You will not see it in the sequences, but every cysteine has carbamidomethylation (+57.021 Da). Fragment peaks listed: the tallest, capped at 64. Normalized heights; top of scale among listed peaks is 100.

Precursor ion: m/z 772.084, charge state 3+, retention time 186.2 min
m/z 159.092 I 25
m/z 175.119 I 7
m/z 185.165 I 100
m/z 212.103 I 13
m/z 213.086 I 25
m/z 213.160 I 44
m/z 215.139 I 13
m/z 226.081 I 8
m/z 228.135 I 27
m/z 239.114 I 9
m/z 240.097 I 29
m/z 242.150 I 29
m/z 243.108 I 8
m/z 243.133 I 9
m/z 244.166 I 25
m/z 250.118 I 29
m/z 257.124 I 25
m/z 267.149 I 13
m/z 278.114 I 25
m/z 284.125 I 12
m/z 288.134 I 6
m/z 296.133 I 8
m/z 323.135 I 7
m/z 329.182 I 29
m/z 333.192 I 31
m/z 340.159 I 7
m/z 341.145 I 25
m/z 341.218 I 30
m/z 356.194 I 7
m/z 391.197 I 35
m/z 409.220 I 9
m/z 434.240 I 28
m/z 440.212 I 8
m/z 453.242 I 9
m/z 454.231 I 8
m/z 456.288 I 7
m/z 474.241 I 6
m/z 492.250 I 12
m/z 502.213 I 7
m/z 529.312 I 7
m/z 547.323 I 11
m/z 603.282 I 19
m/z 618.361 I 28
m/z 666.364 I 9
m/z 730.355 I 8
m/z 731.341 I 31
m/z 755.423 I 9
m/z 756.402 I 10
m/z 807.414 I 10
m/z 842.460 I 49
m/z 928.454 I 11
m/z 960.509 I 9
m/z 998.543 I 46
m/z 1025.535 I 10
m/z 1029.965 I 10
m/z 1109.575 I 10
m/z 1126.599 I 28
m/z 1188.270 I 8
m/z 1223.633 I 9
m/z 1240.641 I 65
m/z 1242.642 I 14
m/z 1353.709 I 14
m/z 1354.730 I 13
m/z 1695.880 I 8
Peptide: VLQQTLNYINQGVSHALTWK picked at isotope +1
Estimated probability: 0.90
Modified residues: none | Formula: C105H165N29O30 | Calculated monoisotopic mass: 2312.2277 Da | Cleavages seen: 11 of 19 | Protein match: Importin-7 (IPO7, O95373) | Position in protein: 321-340 | Protein's organism: Homo sapiens | Observed mass: 2313.230 Da (M+1 peak) | Order taken from the database: V1-L2, Q4-Y8, G12-S14, W19-K20
Annotated peaks: 333.192: y2+, 434.240: y3+, 547.323: y4+, 618.361: y5+, 755.423: y6+, 998.543: y9+, 1126.599: y10+, 1240.641: y11+, 213.160: b2+, 341.218: b3+, 960.509: b8+, 1695.880: b15+, 529.312: y4-H2O+, 1109.575: y10-NH3+, 807.414: y14-NH3++, 185.165: a2+, 215.139: int TL, 228.135: int LN, 242.150: int LQ, 243.108: int NQ, 250.118: int NY-CO, 257.124: int QQ, 278.114: int NY, 288.134: int TW, 296.133: int SHA, 329.182: int TLN, 356.194: int INQ, 391.197: int LNY, 409.220: int SHAL, 159.092: immonium W

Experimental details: Taxonomy: Homo sapiens. The sample: material: colon mucosa biopsy; clinical group: rheumatoid arthritis, gastrointestinal healthy; method: label-free LC-MS/MS, Q Exactive Plus, positive DDA. Proteins were subjected to digestion with trypsin. Peptide fragmentation: HCD.